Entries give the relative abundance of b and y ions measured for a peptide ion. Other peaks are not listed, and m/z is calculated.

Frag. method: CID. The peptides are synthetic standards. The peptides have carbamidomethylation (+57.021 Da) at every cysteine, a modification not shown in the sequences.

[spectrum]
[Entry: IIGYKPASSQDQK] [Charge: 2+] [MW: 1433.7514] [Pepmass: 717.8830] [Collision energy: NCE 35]
#Peak m/z, rel. int., Ion
227.175, 4, b2
275.171, 6, y2
284.197, 7, b3
372.226, 2, b7 2+
382.183, 1, y7 2+
390.198, 1, y3
447.260, 9, b4
459.258, 1, b9 2+
494.757, 4, y9 2+
518.257, 1, y4
523.287, 1, b10 2+
575.355, 6, b5
576.288, 3, y10 2+
580.801, 1, b11 2+
604.799, 30, y11 2+
605.289, 30, y5
644.830, 6, b12 2+
661.341, 13, y12 2+
672.408, 3, b6
692.321, 5, y6
743.445, 3, b7
763.358, 3, y7
830.477, 2, b8
860.411, 100, y8
917.509, 2, b9
988.506, 15, y9
1045.568, 4, b10
1151.569, 2, y10
1160.595, 34, b11
1208.591, 13, y11
1288.653, 5, b12
1321.675, 1, y12

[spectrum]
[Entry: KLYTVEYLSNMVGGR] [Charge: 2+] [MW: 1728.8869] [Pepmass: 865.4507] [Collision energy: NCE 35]
#Peak m/z, rel. int., Ion
242.186, 1, b2
289.162, 10, y3
388.230, 11, y4
405.250, 7, b3
417.219, 1, y8 2+
449.239, 1, b7 2+
506.297, 5, b4
519.271, 8, y5
549.297, 2, b9 2+
563.271, 1, y10 2+
605.366, 22, b5
606.319, 8, b10 2+
633.314, 22, y6
663.330, 2, y12 2+
720.346, 74, y7
721.373, 16, b12 2+
734.408, 19, b6
744.861, 4, y13 2+
778.395, 3, b14 2+
801.403, 18, y14 2+
833.430, 88, y8
897.472, 16, b7
996.493, 67, y9
1010.556, 33, b8
1097.588, 11, b9
1125.536, 100, y10
1211.631, 5, b10
1224.604, 33, y11
1325.652, 34, y12
1342.671, 6, b11
1441.740, 15, b12
1488.715, 30, y13
1498.761, 4, b13
1555.782, 2, b14
1601.799, 11, y14

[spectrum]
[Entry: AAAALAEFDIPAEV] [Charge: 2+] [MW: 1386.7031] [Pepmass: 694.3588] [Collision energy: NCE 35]
#Peak m/z, rel. int., Ion
214.119, 1, b3
247.129, 2, y2
285.156, 1, b4
318.166, 1, y3
398.240, 4, b5
415.219, 57, y4
469.277, 5, b6
528.303, 5, y5
598.320, 17, b7
643.330, 4, y6
745.388, 6, b8
790.398, 13, y7
860.415, 6, b9
919.441, 5, y8
973.499, 100, b10
990.478, 4, y9
1070.552, 1, b11
1103.562, 2, y10
1141.589, 5, b12
1174.599, 1, y11
1270.631, 3, b13

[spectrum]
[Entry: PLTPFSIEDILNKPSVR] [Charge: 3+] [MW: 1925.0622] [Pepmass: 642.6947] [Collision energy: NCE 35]
#Peak m/z, rel. int., Ion
181.113, 1, y3 2+
211.144, 4, b2
229.640, 1, y4 2+
274.187, 1, y2
293.687, 1, y5 2+
312.192, 8, b3
350.709, 1, y6 2+
361.219, 1, y3
407.251, 1, y7 2+
409.245, 1, b4
458.272, 7, y4
463.793, 8, y8 2+
521.306, 2, y9 2+
556.313, 1, b5
585.828, 1, y10 2+
586.367, 2, y5
642.370, 1, y11 2+
643.345, 1, b6
685.886, 9, y12 2+
700.410, 4, y6
734.906, 1, b13 2+
756.429, 1, b7
759.420, 9, y13 2+
783.432, 1, b14 2+
807.946, 100, y14 2+
813.494, 3, y7
826.948, 1, b15 2+
885.472, 1, b8
915.012, 11, y16 2+
926.578, 1, y8
1000.499, 2, b9
1041.605, 1, y9
1113.583, 1, b10
1170.648, 1, y10
1226.667, 1, b11
1283.732, 1, y11
1340.710, 1, b12
1370.764, 1, y12
1517.832, 1, y13
1614.885, 1, y14

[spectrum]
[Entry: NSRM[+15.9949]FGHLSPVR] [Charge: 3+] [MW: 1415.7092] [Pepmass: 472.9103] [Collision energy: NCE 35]
#Peak m/z, rel. int., Ion
175.119, 9, y1
186.124, 1, y3 2+
202.082, 1, b2
253.113, 1, b4 2+
274.187, 2, y2
286.182, 1, y5 2+
354.711, 19, y6 2+
355.158, 8, b6 2+
358.183, 3, b3
371.240, 27, y3
383.222, 5, y7 2+
423.687, 87, b7 2+
456.756, 6, y8 2+
458.272, 100, y4
480.229, 11, b8 2+
505.219, 1, b4
523.745, 46, b9 2+
530.274, 4, y9 2+
571.356, 72, y5
572.272, 23, b10 2+
608.324, 10, y10 2+
621.806, 18, b11 2+
651.840, 7, y11 2+
652.287, 7, b5
708.415, 6, y6
709.309, 16, b6
765.437, 2, y7
846.368, 6, b7
912.505, 1, y8
959.452, 1, b8
1046.484, 1, b9

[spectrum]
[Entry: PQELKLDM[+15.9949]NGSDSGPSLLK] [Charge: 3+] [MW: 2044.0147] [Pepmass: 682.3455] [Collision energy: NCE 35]
#Peak m/z, rel. int., Ion
226.119, 13, b2
260.197, 7, y2
279.186, 1, y5 2+
351.213, 2, y7 2+
355.161, 13, b3
355.216, 13, b6 2+
373.281, 6, y3
412.729, 7, b7 2+
452.243, 4, y9 2+
460.313, 4, y4
468.245, 16, b4
486.247, 10, b8 2+
543.268, 7, b9 2+
557.366, 13, y5
571.779, 9, b10 2+
596.340, 18, b5
611.293, 23, y12 2+
614.387, 20, y6
615.295, 25, b11 2+
672.809, 90, b12 2+
701.419, 35, y7
709.424, 8, b6
716.325, 6, b13 2+
725.348, 6, y14 2+
744.835, 7, b14 2+
789.396, 21, y15 2+
793.362, 6, b15 2+
816.446, 31, y8
824.451, 16, b7
836.878, 9, b16 2+
845.938, 16, y16 2+
893.420, 16, b17 2+
903.478, 30, y9
910.459, 100, y17 2+
949.962, 10, b18 2+
960.500, 23, y10
971.487, 6, b8
974.488, 20, y18 2+
1074.543, 8, y11
1085.530, 4, b9
1142.551, 1, b10
1221.578, 3, y12
1229.583, 1, b11
1344.610, 1, b12
1431.642, 1, b13
1449.689, 1, y14
1488.663, 1, b14

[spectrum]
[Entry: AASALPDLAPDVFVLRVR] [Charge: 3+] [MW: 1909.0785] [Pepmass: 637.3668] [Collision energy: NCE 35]
#Peak m/z, rel. int., Ion
215.648, 1, y3 2+
230.114, 3, b3
272.190, 4, y4 2+
274.187, 1, y2
301.151, 12, b4
395.258, 1, y6 2+
414.235, 91, b5
430.288, 1, y3
444.793, 5, y7 2+
502.306, 1, y8 2+
511.287, 2, b6
543.373, 1, y4
550.832, 9, y9 2+
586.351, 10, y10 2+
626.314, 3, b7
642.441, 1, y5
642.893, 10, y11 2+
700.406, 9, y12 2+
739.398, 6, b8
789.509, 1, y6
805.475, 100, y14 2+
810.436, 3, b9
840.993, 38, y15 2+
868.491, 1, b17 2+
884.509, 92, y16 2+
888.578, 2, y7
907.488, 1, b10
920.028, 1, y17 2+
1003.605, 1, y8
1022.515, 1, b11
1100.657, 1, y9
1171.695, 1, y10
1268.652, 1, b13

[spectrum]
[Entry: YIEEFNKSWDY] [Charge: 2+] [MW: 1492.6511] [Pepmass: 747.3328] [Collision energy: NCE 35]
#Peak m/z, rel. int., Ion
277.155, 11, b2
297.108, 20, y2
406.197, 8, b3
462.727, 1, b7 2+
483.187, 6, y3
506.243, 1, b8 2+
535.240, 8, b4
570.219, 6, y4
599.282, 4, b9 2+
609.259, 3, y9 2+
656.796, 100, b10 2+
682.308, 7, b5
698.314, 7, y5
796.351, 6, b6
812.357, 14, y6
924.446, 12, b7
959.426, 15, y7
1011.478, 18, b8
1088.468, 10, y8
1197.557, 38, b9
1217.511, 27, y9
1312.584, 12, b10
1330.595, 1, y10

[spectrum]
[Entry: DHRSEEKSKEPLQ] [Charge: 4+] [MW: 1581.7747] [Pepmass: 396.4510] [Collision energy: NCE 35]
#Peak m/z, rel. int., Ion
127.050, 1, b2 2+
137.070, 1, b3 3+
147.076, 7, y1
166.080, 1, b4 3+
205.101, 1, b3 2+
209.094, 1, b5 3+
252.109, 1, b6 3+
253.093, 1, b2
260.160, 1, y2
277.164, 1, y7 3+
313.138, 1, b5 2+
320.178, 1, y8 3+
323.818, 1, b8 3+
351.195, 1, y6 2+
357.213, 1, y3
363.193, 2, y9 3+
366.516, 1, b9 3+
377.659, 4, b6 2+
392.203, 1, y10 3+
409.530, 2, b10 3+
415.243, 1, y7 2+
441.707, 10, b7 2+
441.881, 10, b11 3+
444.237, 2, y11 3+
479.576, 100, b12 3+
479.764, 100, y8 2+
485.223, 8, b8 2+
486.256, 3, y4
489.923, 1, y12 3+
496.226, 1, b4
544.285, 1, y9 2+
549.270, 1, b9 2+
587.801, 1, y10 2+
613.792, 2, b10 2+
625.269, 1, b5
662.318, 1, b11 2+
701.383, 1, y6
754.311, 1, b6
1087.563, 1, y9

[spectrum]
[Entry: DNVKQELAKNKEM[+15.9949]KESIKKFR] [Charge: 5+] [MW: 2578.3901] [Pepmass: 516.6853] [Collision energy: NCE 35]
#Peak m/z, rel. int., Ion
150.766, 1, y3 3+
161.597, 1, y2 2+
175.119, 8, y1
225.645, 14, y3 2+
229.124, 3, b4 2+
230.077, 30, b2
231.159, 4, y5 3+
260.169, 1, y6 3+
289.692, 7, y4 2+
293.153, 1, b5 2+
303.184, 1, y7 3+
322.187, 26, y2
329.146, 9, b3
345.882, 6, y8 3+
346.234, 6, y5 2+
357.674, 5, b6 2+
389.750, 28, y6 2+
394.894, 27, y9 3+
414.217, 6, b7 2+
423.570, 7, b11 3+
437.908, 10, y10 3+
449.735, 3, b8 2+
450.282, 69, y3
454.272, 13, y7 2+
457.241, 11, b4
466.584, 11, b12 3+
558.294, 8, b14 3+
561.319, 60, y13 3+
578.377, 31, y4
584.998, 63, y14 3+
585.299, 100, b5
591.837, 25, y9 2+
601.309, 56, b15 3+
622.693, 30, y15 3+
630.319, 13, b16 3+
634.852, 24, b11 2+
656.358, 20, y10 2+
665.707, 25, y16 3+
668.014, 33, b17 3+
691.461, 8, y5
699.373, 21, b12 2+
708.393, 36, y17 3+
710.712, 31, b18 3+
714.342, 36, b6
720.406, 8, y11 2+
751.091, 22, y18 3+
753.411, 2, b19 3+
777.427, 16, y12 2+
778.493, 12, y6
784.114, 2, y19 3+
802.433, 1, b20 3+
822.128, 1, y20 3+
827.426, 4, b7
841.475, 1, y13 2+
876.993, 1, y14 2+
898.463, 2, b8
901.459, 4, b15 2+
907.536, 3, y7
933.535, 1, y15 2+
1001.517, 2, b17 2+
1026.558, 1, b9
1035.631, 1, y8
1140.601, 1, b10
1175.667, 1, y19 2+
1182.666, 1, y9